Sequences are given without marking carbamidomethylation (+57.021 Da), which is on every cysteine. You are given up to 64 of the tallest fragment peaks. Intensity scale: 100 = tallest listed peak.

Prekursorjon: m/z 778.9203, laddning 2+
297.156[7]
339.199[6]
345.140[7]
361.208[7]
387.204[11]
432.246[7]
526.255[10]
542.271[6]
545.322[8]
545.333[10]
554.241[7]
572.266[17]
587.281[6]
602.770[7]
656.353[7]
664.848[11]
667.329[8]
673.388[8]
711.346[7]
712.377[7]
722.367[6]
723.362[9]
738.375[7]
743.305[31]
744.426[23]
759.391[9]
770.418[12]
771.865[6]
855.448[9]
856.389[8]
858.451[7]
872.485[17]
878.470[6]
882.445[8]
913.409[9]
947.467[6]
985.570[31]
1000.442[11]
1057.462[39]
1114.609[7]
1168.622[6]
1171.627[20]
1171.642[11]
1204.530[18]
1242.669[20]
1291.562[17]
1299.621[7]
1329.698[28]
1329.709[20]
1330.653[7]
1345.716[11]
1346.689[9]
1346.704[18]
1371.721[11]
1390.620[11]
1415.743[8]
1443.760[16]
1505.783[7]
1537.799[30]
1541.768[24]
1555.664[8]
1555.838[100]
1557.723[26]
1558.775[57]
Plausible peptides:
  NLSAGEIQAQLADVK (confidence 0.99)
Modified residues: none; Chemical formula: C66H113N19O24; Calculated monoisotopic mass: 1555.8206 Da; Mass error: +3.5 ppm; Intensity explained: 24%; Cleavages seen: 11 of 14; Source protein: Large ribosomal subunit protein uL29 (rpmC, A0A3M7LF09); Protein's organism: Chryseobacterium nematophagum; Neutral mass: 1555.826 Da
Peaks accounted for:
m/z 297.156: b3-H2O+
m/z 345.140: int(SAGE)
m/z 361.208: y3+
m/z 432.246: y4+
m/z 545.333: y5+
m/z 572.266: b6+
m/z 673.388: y6+
m/z 744.426: y7+
m/z 855.448: y8-NH3+
m/z 872.485: y8+
m/z 985.570: y9+
m/z 1114.609: y10+
m/z 1171.627: y11+
m/z 1242.669: y12+
m/z 1329.698: y13+

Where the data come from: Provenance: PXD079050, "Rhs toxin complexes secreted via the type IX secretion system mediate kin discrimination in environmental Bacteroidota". The material is from Chryseobacterium nematophagum. Sample details: material: culture supernatant (secreted proteins); time: overnight culture; extract: TCA precipitation. Proteins were proteolysed with trypsin. Instrument | timsTOF HT.